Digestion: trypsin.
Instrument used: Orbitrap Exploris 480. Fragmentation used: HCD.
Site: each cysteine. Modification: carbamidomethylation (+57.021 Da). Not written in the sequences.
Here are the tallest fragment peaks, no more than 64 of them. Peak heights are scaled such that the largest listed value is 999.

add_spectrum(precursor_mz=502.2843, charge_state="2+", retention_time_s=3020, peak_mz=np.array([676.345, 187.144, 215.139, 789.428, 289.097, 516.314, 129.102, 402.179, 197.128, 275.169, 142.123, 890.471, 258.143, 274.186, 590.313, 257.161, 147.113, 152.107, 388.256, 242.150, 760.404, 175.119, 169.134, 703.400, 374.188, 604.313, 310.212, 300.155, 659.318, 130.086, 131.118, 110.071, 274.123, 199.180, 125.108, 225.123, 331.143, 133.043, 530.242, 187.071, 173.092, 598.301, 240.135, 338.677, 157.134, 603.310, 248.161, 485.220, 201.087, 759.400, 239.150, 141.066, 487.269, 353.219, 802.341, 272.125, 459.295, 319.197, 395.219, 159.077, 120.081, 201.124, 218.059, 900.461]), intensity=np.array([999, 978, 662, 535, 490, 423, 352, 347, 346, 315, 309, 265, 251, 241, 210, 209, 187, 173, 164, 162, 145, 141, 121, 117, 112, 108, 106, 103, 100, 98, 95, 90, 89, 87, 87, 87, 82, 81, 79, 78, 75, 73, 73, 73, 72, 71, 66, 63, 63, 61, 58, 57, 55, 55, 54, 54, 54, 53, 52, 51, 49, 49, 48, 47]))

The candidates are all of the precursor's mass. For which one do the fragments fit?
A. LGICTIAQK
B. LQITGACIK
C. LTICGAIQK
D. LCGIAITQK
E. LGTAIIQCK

Selected: C, LTICGAIQK. Count of matched b and y ions: 4 for A, 3 for B, 11 for C, 5 for D and 2 for E.

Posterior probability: 0.99
Labelled peaks: 129.102 y1-H2O; 130.086 y1-NH3; 133.043 C(cam) immonium; 147.113 y1; 187.144 a2; 197.128 b2-H2O; 215.139 b2; 218.059 int. CG; 242.150 int. IQ; 257.161 y2-H2O; 258.143 y2-NH3; 274.123 int. IC; 275.169 y2; 289.097 int. CGA; 310.212 b3-H2O; 331.143 int. ICG; 338.677 y6++; 388.256 y3; 395.219 y7++; 402.179 int. ICGA; 459.295 y4; 516.314 y5; 598.301 b6-H2O; 659.318 y6-NH3; 676.345 y6; 789.428 y7; 890.471 y8